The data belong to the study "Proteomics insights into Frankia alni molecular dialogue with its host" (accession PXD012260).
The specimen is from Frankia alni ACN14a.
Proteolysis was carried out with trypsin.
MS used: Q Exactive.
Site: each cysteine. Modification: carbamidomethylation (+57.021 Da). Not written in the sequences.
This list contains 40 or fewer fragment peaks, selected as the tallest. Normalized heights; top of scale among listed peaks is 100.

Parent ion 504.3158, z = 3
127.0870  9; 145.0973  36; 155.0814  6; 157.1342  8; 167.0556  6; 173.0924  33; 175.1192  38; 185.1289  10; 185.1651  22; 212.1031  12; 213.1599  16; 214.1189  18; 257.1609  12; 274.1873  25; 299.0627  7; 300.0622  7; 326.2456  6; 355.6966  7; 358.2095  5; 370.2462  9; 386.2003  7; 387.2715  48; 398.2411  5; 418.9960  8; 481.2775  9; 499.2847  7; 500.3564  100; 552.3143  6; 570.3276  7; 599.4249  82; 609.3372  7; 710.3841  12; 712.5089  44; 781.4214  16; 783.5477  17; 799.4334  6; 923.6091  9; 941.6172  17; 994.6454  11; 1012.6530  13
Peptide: ATGGVLAGTALVLLVR
Estimated confidence: 99%
Error: +0.9 ppm | Bond coverage: 11 of 15 | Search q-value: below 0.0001 | Stretches of unproven order: A1-T2, G3-V5, G8-T9
Ions assigned: 500.3564 y4, 599.4249 y5, 387.2715 y3, 712.5089 y6, 175.1192 y1, 145.0973 a2, 173.0924 b2, 274.1873 y2, 185.1651 internal-VL-CO, 214.1189 internal-GGV, 783.5477 y7, 941.6172 y9, 213.1599 internal-VL, 781.4214 b10-H2O, 1012.6530 y10, 710.3841 b9-H2O, 257.1609 y2-NH3, 212.1031 b3-H2O, 994.6454 y10-H2O, 185.1289 internal-LA, 481.2775 b6-H2O, 923.6091 y9-H2O, 370.2462 y3-NH3, 157.1342 internal-LA-CO, 386.2003 b5, 609.3372 b8-H2O, 499.2847 b6, 570.3276 b7, 799.4334 b10, 155.0814 b2-H2O, 552.3143 b7-H2O, 326.2456 internal-LVL, 358.2095 a5